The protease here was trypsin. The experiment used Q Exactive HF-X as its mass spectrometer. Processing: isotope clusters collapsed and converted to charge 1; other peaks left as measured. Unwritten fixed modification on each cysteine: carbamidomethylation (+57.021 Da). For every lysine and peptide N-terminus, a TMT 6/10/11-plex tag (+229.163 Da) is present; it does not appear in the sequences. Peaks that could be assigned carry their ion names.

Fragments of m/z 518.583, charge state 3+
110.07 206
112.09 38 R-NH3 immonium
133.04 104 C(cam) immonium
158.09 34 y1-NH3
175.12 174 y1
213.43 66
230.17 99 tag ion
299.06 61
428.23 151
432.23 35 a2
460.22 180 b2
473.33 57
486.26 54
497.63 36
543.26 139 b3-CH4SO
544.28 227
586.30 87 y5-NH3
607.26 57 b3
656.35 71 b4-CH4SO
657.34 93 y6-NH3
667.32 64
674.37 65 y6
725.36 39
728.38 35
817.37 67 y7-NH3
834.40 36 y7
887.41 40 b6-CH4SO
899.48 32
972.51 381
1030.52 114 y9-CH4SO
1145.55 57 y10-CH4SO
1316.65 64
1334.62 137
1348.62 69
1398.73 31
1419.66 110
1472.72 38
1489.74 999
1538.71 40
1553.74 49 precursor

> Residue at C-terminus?
Arginine, i.e. R.

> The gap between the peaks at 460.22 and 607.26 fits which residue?
It works out to 147.04, which fits methionine (M) with oxidation (residue mass 147.04).

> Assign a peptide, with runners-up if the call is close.
DDM[+15.9949]LCAGNTRR
P(correct): 99%

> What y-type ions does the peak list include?
y1, y6 and y7.

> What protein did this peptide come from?
Tryptase beta-2 (TPSB2, P20231), residues 207 to 217; it is shared, with other genes numbering 1.